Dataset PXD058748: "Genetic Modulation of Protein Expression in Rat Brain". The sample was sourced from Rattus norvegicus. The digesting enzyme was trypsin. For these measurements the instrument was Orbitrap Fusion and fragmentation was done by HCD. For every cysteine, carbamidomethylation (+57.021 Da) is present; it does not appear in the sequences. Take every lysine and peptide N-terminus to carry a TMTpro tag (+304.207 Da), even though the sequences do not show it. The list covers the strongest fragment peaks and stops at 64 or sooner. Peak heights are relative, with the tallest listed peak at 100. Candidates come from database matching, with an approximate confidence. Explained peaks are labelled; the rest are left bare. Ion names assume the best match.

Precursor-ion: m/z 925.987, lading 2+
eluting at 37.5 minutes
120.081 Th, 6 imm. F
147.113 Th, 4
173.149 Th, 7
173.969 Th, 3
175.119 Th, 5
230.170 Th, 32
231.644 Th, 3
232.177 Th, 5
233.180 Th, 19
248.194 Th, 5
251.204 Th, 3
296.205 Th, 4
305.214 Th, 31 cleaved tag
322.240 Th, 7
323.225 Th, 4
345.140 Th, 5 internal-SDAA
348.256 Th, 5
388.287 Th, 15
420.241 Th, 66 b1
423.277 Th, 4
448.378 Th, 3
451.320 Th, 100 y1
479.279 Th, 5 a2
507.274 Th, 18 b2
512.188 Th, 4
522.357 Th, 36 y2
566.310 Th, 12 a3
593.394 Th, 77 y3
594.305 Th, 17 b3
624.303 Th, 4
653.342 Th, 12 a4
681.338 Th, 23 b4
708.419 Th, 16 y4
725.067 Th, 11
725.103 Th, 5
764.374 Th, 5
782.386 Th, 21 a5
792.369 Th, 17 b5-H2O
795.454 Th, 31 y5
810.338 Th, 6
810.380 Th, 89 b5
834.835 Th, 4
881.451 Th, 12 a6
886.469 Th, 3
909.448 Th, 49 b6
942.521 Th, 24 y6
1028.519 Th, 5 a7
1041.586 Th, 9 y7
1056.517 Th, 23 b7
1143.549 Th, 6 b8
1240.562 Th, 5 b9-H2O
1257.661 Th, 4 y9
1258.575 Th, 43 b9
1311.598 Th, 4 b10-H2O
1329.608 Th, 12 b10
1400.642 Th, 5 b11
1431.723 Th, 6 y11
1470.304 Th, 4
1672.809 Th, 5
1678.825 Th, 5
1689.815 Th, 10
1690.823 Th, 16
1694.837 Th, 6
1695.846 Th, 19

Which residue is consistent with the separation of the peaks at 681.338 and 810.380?
Gap 129.042: glutamate (E), residue mass 129.043.

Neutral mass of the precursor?
First m/z − 1.00728, then × 2: 1849.959 Da.

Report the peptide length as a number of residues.
Number of residues: 12.

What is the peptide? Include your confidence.
* DSSSEVFSDAAK [0.99]

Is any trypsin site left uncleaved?
There are none.

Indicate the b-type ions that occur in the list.
b1, b2, b3, b4, b5, b6, b7, b8, b9, b10 and b11.